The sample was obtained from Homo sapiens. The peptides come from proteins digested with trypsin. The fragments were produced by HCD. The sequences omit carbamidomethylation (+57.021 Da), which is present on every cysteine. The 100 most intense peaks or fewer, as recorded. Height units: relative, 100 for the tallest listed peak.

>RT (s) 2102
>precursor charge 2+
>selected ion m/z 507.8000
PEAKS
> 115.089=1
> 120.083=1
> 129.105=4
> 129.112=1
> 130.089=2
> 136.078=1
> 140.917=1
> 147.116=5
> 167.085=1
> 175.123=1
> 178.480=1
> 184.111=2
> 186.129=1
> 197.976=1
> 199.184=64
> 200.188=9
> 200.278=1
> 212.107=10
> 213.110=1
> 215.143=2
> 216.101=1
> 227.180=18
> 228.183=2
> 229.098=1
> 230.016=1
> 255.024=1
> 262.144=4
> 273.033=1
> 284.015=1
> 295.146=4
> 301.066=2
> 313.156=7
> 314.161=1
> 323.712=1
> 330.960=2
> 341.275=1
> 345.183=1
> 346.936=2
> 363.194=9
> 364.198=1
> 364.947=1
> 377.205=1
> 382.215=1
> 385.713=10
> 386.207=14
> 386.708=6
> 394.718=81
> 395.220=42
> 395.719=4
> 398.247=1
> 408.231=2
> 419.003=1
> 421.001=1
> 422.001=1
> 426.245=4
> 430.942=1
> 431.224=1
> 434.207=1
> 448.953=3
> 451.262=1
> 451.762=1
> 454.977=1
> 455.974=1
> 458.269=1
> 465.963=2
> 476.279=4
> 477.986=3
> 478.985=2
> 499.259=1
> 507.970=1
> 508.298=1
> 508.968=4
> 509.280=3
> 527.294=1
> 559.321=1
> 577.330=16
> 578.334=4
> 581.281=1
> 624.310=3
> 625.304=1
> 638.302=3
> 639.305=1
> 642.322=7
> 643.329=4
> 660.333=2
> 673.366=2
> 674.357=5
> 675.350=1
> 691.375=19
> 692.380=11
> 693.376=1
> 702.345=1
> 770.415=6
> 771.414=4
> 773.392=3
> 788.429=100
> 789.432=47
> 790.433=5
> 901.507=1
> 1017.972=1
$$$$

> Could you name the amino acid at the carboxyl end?
K, lysine.

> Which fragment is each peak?
788.429 = y7, 394.718 = y7++, 199.184 = a2, 789.432 = y7 iso1, 395.220 = y7++ iso1, 691.375 = y6, 227.180 = b2, 577.330 = y5, 386.207 = y7-NH3++, 692.380 = y6 iso1, 385.713 = y7-H2O++, 212.107 = int(PN), 363.194 = y3, 200.188 = a2 iso1, 313.156 = int(PNT), 642.322 = int(PNTLTD), 770.415 = y7-H2O, 386.708 = y7-NH3++ iso1, 790.433 = y7 iso2, 147.116 = y1, 476.279 = y4, 395.719 = y7++ iso2, 643.329 = int(PNTLTD) iso1, 771.414 = y7-H2O iso1, 578.334 = y5 iso1, 262.144 = y2, 426.245 = int(LPNT), 295.146 = int(PNT-H2O), 129.105 = y1-H2O, 673.366 = y6-H2O, 130.089 = y1-NH3, 215.143 = int(TL), 228.183 = b2 iso1, 184.111 = int(PN-CO), 431.224 = int(TLTD), 901.507 = y8, 527.294 = int(PNTLT), 451.762 = y8++ iso1, 213.110 = int(PN) iso1, 458.269 = y4-H2O, 451.262 = y8++, 364.198 = y3 iso1, 314.161 = int(PNT) iso1, 559.321 = y5-H2O, 216.101 = int(NT), 345.183 = y3-H2O

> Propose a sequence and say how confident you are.
#1 LLPNTLTDK (very strong, 99%)